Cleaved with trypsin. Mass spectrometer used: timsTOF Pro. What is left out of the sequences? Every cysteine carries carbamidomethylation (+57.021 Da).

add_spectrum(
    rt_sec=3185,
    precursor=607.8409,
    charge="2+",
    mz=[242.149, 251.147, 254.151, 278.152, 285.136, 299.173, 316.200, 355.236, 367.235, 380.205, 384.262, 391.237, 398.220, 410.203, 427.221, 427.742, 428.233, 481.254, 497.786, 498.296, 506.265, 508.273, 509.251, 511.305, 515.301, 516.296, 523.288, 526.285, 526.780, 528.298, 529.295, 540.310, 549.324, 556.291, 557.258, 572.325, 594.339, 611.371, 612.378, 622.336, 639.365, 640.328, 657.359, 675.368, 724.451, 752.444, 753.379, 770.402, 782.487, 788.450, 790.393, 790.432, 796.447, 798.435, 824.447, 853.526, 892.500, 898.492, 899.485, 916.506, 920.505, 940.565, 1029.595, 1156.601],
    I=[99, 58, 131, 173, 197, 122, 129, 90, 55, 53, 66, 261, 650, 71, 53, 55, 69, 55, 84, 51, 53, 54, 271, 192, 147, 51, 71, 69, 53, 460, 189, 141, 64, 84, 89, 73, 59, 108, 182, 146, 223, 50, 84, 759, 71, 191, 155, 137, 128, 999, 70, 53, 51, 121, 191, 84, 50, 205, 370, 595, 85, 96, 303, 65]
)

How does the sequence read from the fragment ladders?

The precursor m/z of 607.8409 at charge 2+ translates to a neutral mass of 1213.667 Da.

In the y series, reading runs from the C-terminus and begins at water plus a proton (19.018):
y2 278.152: +259.134 = a gap (could be K + M, in either order)
y3 391.237: +113.085 = L/I
y4 528.298: +137.061 = H
y5 675.368: +147.070 = F
y6 788.450: +113.082 = L/I
y7 916.506: +128.056 = Q
y8 1029.595: +113.089 = L/I
The whole peptide (MH+) lies 185.08 above the last y ion, matching a gap (could be A + N, or G + Q, in either order)

b ions: N-terminus first, starting mass one proton (1.007):
b? 299.173: +298.166 = a stretch of undetermined residues
b? 540.310: +241.137 = a gap (could be L/I + Q, in either order)
b? 824.447: +284.137 = a gap (could be F + H, in either order)
The last b ion falls 372.22 short of MH+ minus water, which corresponds to a stretch of undetermined residues

From these steps alone: <185.08>LQLFHL<259.134>. Each L may be isoleucine.

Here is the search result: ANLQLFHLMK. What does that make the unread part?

185.08 = AN (calculated 185.080)
259.134 = MK (calculated 259.135)
Calculated mass 1213.664 Da; observed 1213.667 Da.

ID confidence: 99%
Fragment assignments: y2 278.152, y3 391.237, y4 528.298, y5 675.368, y6 788.450, y7 916.506, y8 1029.595, y8²⁺ 515.301, y9²⁺ 572.325, b3 299.173, b5 540.310, b7 824.447, y7-NH3 899.485, b4-NH3 410.203, b5-NH3 523.288, b8-NH3 920.505, a7 796.447, internal LQ 242.149, internal FH 285.136, internal LQL 355.236, internal LFH 398.220, internal LFHL 511.305